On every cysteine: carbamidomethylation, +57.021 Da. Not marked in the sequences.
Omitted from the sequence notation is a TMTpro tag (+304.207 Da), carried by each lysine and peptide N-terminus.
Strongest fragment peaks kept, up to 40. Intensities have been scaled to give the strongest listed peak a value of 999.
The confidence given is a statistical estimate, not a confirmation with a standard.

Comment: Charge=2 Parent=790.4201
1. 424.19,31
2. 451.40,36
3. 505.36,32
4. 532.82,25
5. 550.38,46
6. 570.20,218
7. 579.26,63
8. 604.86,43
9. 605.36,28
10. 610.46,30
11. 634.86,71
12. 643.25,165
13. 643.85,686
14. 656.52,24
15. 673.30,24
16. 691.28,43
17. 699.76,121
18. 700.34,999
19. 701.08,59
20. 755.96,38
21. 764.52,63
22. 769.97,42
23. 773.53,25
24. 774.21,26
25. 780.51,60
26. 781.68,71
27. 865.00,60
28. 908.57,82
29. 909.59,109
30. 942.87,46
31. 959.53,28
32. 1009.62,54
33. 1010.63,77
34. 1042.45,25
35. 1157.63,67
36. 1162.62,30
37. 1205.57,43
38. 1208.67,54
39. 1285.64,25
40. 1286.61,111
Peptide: AYAGLGATFELY
Assignment confidence: 90%
PTMs: only the fixed ones; Monoisotopic mass: 1578.8254 Da; Explained intensity: 7%; Protein: Neutral metalloproteinase (KY5_2644, A0A291Q7R8); Species: Streptomyces formicae; Observed mass: 1578.826 Da; Order not fixed by the main ion series: A1-A3, G4-L5, G6-A7, L11-Y12
Interpreted peaks: 424.19 = y3+; 610.46 = b3+; 780.51 = b5+; 908.57 = b7+; 1009.62 = b8+; 1285.64 = b10+

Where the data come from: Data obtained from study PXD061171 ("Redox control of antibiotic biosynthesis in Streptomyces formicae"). Source organism: Streptomyces formicae. Sample conditions: material: whole-cell biomass; medium: SFM agar; time: 5 days growth. Protease: trypsin. Fragmentation: CID; instrument: Orbitrap Eclipse. The fragment scans are low resolution (about ±0.5 m/z).